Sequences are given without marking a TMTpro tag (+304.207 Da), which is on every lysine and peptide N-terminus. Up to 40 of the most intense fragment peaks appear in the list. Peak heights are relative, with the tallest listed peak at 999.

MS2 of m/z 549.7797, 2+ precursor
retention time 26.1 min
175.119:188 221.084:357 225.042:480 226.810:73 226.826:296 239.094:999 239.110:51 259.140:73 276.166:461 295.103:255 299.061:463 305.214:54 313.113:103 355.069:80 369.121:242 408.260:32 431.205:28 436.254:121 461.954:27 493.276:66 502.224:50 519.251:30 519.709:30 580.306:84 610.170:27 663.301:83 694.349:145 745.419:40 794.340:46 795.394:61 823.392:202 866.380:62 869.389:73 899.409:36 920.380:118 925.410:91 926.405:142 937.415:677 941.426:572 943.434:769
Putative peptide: MGSNETR (very strong, 99%)
PTMs: only the fixed ones
Calculated mass: 1097.5460 Da
Error: -1.0 ppm
Intensity explained: 21%
Bond coverage: 6 of 6
Protein: Putative flp pilus assembly protein CpaB (CpaB, Q6MRH1)
Neutral mass: 1097.545 Da
Matched peaks: 175.119 y1; 259.140 y2-17; 276.166 y2; 305.214 whole tag; 408.260 a1; 436.254 b1; 493.276 b2; 502.224 y4-17; 519.251 y4; 580.306 b3; 663.301 y6; 694.349 b4; 795.394 a5; 823.392 b5

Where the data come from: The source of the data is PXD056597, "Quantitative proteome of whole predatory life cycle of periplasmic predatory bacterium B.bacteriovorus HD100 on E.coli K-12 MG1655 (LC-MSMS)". Sample source (organism): Bdellovibrio bacteriovorus HD100. Experimental condition: strain: HD100 and K-12 MG1655; material: cell pellet; genotype: wild type; medium: Ca/HEPES buffer. Protease used: trypsin. MS used: Orbitrap Fusion Lumos.